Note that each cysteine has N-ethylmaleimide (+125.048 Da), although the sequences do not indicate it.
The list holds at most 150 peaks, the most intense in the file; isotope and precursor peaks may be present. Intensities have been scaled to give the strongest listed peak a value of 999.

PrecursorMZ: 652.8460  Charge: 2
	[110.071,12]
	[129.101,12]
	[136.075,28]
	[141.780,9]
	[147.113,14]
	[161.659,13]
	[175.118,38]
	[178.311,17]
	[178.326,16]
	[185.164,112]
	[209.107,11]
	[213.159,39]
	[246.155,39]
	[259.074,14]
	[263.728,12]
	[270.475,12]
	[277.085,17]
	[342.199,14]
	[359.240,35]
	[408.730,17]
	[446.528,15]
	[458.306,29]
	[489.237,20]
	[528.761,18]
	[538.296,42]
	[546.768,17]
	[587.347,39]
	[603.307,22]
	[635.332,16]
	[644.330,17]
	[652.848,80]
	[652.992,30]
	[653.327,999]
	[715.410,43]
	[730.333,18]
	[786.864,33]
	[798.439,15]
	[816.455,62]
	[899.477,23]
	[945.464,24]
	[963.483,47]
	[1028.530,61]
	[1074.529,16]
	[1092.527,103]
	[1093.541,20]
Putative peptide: VIEM[+15.9949]TQEVLAR (0.99)
Molecular formula: C55H97N15O19S; Precursor mass error: -2.4 ppm; Explained intensity: 41%; Observed mass: 1303.677 Da; Stretches of unproven order: none
Peak labels:
ion	m/z
y1	175.118
a2	185.164
b2	213.159
y2	246.155
int. EM[+15.9949]-H2O	259.074
int. EM[+15.9949]	277.085
b3	342.199
y3	359.240
y7++	408.730
y4	458.306
b4	489.237
y9++	546.768
y5	587.347
y10++	603.307
precursor-NH3++	644.330
precursor++	652.848
y6	715.410
y7-H2O	798.439
y7	816.455
y8-H2O	945.464
y8	963.483
y9-CH4SO	1028.530
y9-H2O	1074.529
y9	1092.527
y9 iso1	1093.541

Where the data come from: Species listed for the study: Yarrowia lipolytica and Rhodotorula toruloides. Conditions of this sample: strain: IFO0880; material: cells; method: label-free data-dependent acquisition, Orbitrap Fusion Lumos. Cleavage enzyme: trypsin. The peptide ions were fragmented by HCD.